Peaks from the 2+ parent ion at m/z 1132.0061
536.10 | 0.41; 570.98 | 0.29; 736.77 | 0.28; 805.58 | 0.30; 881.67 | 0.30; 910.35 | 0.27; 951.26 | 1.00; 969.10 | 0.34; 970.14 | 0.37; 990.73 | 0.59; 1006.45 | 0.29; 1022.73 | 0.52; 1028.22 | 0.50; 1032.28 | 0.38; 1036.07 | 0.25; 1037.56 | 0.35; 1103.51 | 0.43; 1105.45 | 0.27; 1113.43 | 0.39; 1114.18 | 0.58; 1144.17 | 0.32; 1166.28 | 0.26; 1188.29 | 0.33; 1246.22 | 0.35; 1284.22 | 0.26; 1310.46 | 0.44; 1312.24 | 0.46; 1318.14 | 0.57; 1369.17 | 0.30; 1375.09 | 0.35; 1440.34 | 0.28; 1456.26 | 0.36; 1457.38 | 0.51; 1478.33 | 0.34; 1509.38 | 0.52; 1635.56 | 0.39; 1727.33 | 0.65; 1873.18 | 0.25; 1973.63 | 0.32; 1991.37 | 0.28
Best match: SLSELEM[Oxidation]FTEEGSDGVYTPR (prob. 0.90)
PTMs: oxidation on M7; Elemental formula: C96H147N23O38S; Calculated mass: 2261.9998 Da; Matched intensity: 39%; Cleavages seen: 8 of 19; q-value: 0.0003; Protein: Acetyl-CoA carboxylase (KP509_39G027900, A0A8T2Q013); Residues whose order the peaks leave open: S1-L2, S3-M7, T9-E11, D14-V16, Y17-T18, P19-R20
Peak identities: 536.10 y4, 951.26 y9, 1032.28 y18^2, 1036.07 b9-H2O, 1166.28 b10-NH3, 1284.22 a11, 1310.46 y12, 1312.24 b11, 1369.17 b12, 1440.34 y13-NH3, 1456.26 b13, 1457.38 y13, 1727.33 b16, 1973.63 b18-H2O, 1991.37 b18

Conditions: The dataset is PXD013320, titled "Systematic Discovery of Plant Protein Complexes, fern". The sample was taken from Ceratopteris richardii. Conditions of this sample: run type: fraction series; material: frond extract; extract: native extract, size exclusion chromatography. The proteins underwent trypsin digestion. MS/MS acquired on Orbitrap Fusion. Fragment tolerance: 0.5 m/z.